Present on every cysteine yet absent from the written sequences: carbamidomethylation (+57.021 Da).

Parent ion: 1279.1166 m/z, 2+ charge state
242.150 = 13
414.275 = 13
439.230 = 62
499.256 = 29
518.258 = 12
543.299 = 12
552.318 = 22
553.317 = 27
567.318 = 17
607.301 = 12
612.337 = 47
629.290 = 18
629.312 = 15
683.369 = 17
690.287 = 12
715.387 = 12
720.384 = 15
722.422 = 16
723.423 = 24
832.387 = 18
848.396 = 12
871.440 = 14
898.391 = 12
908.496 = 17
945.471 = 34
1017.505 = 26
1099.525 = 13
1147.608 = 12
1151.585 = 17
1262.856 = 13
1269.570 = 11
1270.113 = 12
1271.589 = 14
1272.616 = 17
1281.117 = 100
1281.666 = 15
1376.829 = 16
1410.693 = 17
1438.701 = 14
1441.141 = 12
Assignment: ADQIAIADFAMGAMENWGLITYR
Posterior probability: 0.90
Theoretical neutral mass: 2556.2141 Da
Precursor mass error: +1.8 ppm
Matched intensity: 36%
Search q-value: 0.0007
Order taken from the database: A1-A5, D8-F9, A10-M11, G12-M14, E15-N16, G18-L19, T21-R23
Explained peaks: 439.23: y(3), 499.26: b(5), 552.32: y(4), 612.34: b(6), 683.37: b(7), 722.42: y(6), 908.50: y(7), 945.47: b(9), 1151.59: y(9), 1270.11: precursor-H2O(2+), 1410.69: y(12)

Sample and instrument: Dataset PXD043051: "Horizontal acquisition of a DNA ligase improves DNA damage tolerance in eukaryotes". Source organism: Adineta vaga. Conditions of this sample: material: whole animal soluble protein extract. Protease for the digest: trypsin. Instrument used: timsTOF Pro.